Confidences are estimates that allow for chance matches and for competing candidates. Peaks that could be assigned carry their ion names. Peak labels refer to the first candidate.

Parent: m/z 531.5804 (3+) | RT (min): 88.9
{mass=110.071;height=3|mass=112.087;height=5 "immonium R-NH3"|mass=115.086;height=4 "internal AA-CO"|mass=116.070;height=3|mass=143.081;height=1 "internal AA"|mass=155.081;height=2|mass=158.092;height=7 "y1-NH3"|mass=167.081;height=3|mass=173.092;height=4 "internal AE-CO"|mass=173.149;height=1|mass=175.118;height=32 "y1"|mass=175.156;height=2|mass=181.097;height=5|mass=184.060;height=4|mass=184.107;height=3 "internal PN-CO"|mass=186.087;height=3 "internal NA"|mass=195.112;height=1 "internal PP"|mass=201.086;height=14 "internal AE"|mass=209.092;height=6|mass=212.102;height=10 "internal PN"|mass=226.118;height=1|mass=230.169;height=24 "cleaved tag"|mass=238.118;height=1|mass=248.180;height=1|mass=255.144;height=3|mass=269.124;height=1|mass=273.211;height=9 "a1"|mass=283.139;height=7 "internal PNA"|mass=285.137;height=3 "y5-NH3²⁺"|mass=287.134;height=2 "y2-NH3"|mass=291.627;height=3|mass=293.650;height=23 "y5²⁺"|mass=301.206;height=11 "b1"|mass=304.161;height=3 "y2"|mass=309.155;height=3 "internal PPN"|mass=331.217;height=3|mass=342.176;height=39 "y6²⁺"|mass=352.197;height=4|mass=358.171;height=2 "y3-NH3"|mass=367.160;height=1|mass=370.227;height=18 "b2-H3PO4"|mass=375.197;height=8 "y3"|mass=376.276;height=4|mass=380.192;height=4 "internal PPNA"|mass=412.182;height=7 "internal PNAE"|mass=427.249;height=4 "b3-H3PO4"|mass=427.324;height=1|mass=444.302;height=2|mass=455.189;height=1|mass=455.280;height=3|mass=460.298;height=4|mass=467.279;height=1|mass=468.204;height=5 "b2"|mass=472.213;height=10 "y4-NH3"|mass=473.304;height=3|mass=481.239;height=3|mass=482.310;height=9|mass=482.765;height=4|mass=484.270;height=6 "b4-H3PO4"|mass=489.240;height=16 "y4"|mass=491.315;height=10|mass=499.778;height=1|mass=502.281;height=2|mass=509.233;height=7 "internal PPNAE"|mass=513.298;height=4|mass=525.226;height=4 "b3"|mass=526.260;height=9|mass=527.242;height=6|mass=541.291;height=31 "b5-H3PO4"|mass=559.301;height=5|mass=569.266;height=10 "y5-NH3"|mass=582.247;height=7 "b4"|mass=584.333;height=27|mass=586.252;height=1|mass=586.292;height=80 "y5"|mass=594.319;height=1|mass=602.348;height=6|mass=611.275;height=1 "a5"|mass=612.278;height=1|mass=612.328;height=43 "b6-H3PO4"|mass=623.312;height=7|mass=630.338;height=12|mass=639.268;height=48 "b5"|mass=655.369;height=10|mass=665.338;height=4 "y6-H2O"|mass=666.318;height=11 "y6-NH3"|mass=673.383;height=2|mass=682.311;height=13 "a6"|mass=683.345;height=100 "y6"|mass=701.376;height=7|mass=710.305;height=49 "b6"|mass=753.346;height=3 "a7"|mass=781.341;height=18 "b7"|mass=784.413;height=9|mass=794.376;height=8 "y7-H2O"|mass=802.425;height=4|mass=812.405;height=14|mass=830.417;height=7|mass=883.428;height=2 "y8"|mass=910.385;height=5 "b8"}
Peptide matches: {"[TMT6plex]-AS[Phospho]GGGAAEPPNAER": 0.99}
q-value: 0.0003 | Protein match: Uncharacterized protein (CHLRE_06g310400v5, A0A2K3DRS7) | Protein positions: 87-100 | Organism: Chlamydomonas reinhardtii | Observed mass: 1591.719 Da | Residues the ladder does not order: none

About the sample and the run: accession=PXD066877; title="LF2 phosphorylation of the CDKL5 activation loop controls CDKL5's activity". Sampled organism(s): Chlamydomonas reinhardtii. Sample details: method: TMT 6-plex, Q Exactive Plus. Enzymatic digestion was performed using trypsin. Fragmentation = HCD.